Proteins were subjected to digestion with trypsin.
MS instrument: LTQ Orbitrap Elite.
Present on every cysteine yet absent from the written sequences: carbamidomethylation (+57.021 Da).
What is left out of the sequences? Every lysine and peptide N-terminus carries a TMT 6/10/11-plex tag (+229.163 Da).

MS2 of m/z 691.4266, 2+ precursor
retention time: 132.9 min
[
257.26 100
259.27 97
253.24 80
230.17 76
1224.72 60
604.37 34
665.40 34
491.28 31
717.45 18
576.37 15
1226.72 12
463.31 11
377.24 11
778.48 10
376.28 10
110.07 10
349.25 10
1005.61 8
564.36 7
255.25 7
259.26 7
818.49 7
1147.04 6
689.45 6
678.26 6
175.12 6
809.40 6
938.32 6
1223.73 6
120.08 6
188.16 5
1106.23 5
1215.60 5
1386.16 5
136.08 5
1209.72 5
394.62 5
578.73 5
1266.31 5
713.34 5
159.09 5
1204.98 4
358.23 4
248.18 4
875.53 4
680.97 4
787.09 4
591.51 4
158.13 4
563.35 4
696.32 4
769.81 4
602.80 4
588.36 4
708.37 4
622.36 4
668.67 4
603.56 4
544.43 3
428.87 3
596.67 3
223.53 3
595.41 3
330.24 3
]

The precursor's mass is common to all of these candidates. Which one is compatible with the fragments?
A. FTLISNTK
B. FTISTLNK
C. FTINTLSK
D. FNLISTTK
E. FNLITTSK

The answer is E, FNLITTSK.

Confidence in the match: 0.99
Assigned peaks: 120.08: imm F, 230.17: cleaved tag, 349.25: a1, 376.28: y1, 377.24: b1, 463.31: y2, 491.28: b2, 564.36: y3, 576.37: a3, 604.37: b3, 665.40: y4, 689.45: a4, 717.45: b4, 778.48: y5, 818.49: b5, 1005.61: y7